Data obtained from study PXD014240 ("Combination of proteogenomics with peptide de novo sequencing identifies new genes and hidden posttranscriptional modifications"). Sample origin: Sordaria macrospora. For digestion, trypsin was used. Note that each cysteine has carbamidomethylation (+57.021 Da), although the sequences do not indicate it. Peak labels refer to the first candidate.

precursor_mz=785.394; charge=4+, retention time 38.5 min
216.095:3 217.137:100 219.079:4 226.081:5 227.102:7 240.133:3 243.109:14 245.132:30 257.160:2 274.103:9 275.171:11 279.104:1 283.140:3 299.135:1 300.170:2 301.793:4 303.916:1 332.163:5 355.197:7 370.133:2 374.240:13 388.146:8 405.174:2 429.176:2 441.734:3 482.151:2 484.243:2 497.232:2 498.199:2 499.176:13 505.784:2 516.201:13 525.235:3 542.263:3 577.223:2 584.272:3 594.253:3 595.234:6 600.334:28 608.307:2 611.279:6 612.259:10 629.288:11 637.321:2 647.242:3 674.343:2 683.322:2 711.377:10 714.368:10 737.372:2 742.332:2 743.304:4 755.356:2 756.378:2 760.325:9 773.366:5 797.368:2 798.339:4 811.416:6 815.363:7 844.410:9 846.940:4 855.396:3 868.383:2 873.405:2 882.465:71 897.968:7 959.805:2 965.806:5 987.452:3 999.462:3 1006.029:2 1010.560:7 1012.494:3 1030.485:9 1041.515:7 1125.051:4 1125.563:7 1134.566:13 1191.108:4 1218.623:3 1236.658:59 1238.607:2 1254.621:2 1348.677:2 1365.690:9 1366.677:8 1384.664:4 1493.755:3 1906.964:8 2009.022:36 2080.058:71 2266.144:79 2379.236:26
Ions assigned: 275.171 (y3 +GAK); 374.240 (y4 +V); 600.334 (y6 +PE); 714.368 (y7 +N); 882.465 (y9 +PA); 441.734 (y9^2+); 1010.560 (y10 +K); 505.784 (y10^2+); 1236.658 (y12 +PE); 1365.690 (y13 +E); 811.416 (y15^2+ +QK); 846.940 (y16^2+ +A); 2009.022 (y19 +TNT); 2080.058 (y20 +A); 2266.144 (y21 +W); 2379.236 (y22 +L); 245.132 (b2 +LM); 332.163 (b3 +S); 760.325 (b7); 873.405 (b8 +L); 257.160 (y3-H2O); 1348.677 (y13-NH3); 674.343 (y13-H2O^2+); 1125.051 (y21-NH3^2+); 1366.677 (y25-H2O^2+); 743.304 (b7-NH3); 855.396 (b8-H2O); 217.137 (a2); 216.095 (int TN); 219.079 (int MS); 227.102 (int EP); 243.109 (int NQ); 274.103 (int SGE); 283.140 (int PAN); 300.170 (int LW); 355.197 (int KEP); 388.146 (int SGEN); 1125.563 (y21-NH3^2+ 13C)
Peptide call: LMSGENQLWATNTAQKEPEKPANPEVGAK (prob. 99%)
Modifications: none
Theoretical neutral mass: 3137.5452 Da
Matched intensity: 73%
Bonds covered: 16 of 28
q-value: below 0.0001
Neutral mass: 3137.547 Da
Order not fixed by the main ion series: L1-M2, G4-Q7, T11-T13, Q15-K16, P18-E19, P21-A22, P24-E25, G27-K29